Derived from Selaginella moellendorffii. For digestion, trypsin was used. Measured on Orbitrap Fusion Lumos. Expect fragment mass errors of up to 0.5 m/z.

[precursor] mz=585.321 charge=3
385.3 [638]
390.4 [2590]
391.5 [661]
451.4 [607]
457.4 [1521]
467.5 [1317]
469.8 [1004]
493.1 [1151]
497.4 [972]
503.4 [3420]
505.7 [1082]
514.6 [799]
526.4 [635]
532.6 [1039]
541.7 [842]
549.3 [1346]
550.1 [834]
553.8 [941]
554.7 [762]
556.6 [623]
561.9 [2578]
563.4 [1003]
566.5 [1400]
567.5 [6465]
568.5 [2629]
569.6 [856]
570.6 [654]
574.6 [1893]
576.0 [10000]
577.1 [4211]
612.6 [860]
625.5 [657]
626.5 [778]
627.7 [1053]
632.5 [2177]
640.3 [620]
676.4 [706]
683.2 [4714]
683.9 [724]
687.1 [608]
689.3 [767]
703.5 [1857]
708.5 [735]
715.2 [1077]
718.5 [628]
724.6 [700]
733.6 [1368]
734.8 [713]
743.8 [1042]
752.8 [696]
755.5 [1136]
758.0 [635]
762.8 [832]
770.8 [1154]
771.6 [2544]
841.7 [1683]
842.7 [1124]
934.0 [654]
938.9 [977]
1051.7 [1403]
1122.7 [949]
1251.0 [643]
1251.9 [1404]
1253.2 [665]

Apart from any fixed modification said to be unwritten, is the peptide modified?
No modifications to list.

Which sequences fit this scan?
VLLWEEAPIAEITNR [confident, 99%]

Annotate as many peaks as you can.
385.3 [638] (?)
390.4 [2590] (y3)
391.5 [661] (y3 M+1)
451.4 [607] (?)
457.4 [1521] (y8^2)
467.5 [1317] (?)
469.8 [1004] (b8^2)
493.1 [1151] (y9^2)
497.4 [972] (?)
503.4 [3420] (y4)
505.7 [1082] (?)
514.6 [799] (?)
526.4 [635] (b9^2)
532.6 [1039] (?)
541.7 [842] (?)
549.3 [1346] (?)
550.1 [834] (?)
553.8 [941] (?)
554.7 [762] (?)
556.6 [623] (?)
561.9 [2578] (b10^2)
563.4 [1003] (?)
566.5 [1400] (?)
567.5 [6465] (?)
568.5 [2629] (?)
569.6 [856] (?)
570.6 [654] (?)
574.6 [1893] (?)
576.0 [10000] (?)
577.1 [4211] (?)
612.6 [860] (?)
625.5 [657] (?)
626.5 [778] (b11^2)
627.7 [1053] (?)
632.5 [2177] (y5)
640.3 [620] (?)
676.4 [706] (?)
683.2 [4714] (b12^2)
683.9 [724] (?)
687.1 [608] (?)
689.3 [767] (?)
703.5 [1857] (y6)
708.5 [735] (?)
715.2 [1077] (y12^2)
718.5 [628] (?)
724.6 [700] (b13-18^2)
733.6 [1368] (b13^2)
734.8 [713] (?)
743.8 [1042] (?)
752.8 [696] (?)
755.5 [1136] (?)
758.0 [635] (?)
762.8 [832] (?)
770.8 [1154] (?)
771.6 [2544] (y13^2)
841.7 [1683] (b7)
842.7 [1124] (b7 M+1)
934.0 [654] (?)
938.9 [977] (?)
1051.7 [1403] (b9)
1122.7 [949] (b10)
1251.0 [643] (?)
1251.9 [1404] (b11)
1253.2 [665] (?)

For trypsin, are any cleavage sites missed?
Count: 0.